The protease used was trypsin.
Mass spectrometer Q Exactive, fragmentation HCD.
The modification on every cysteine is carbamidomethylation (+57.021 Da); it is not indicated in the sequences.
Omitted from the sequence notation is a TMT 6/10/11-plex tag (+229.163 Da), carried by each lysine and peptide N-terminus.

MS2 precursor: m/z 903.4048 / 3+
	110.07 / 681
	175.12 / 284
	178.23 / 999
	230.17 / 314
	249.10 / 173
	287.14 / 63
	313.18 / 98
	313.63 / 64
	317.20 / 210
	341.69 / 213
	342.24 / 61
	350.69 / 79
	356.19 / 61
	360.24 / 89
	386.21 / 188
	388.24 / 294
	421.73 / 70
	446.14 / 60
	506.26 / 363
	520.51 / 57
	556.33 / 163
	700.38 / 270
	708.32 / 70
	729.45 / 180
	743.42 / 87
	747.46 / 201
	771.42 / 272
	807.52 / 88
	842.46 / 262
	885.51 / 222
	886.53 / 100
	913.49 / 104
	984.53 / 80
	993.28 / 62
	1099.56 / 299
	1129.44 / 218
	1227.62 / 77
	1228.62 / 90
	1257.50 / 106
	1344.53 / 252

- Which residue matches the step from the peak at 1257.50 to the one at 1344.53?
  The step is 87.03; serine (S) has residue mass 87.03 and matches it.

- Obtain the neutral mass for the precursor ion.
  (m/z − 1.00728) × 3 = 2707.193 Da.

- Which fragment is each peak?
  y1 = 175.12, y4 = 506.26, y6 = 708.32, y10 = 1129.44, y11 = 1257.50, y12 = 1344.53, b1 = 317.20, b2 = 388.24, b4 = 556.33, b6 = 700.38, b7 = 771.42, b8 = 842.46, b9 = 913.49, b10 = 984.53, b11 = 1099.56, b12 = 1227.62, y2-NH3 = 287.14, a2 = 360.24, a7 = 743.42, immonium H = 110.07, cleaved tag = 230.17, b12 13C = 1228.62

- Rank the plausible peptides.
  SAPASGAAAADQHSQSSCSSDTTER, probability 0.99

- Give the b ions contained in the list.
  b1, b2, b4, b6, b7, b8, b9, b10, b11 and b12.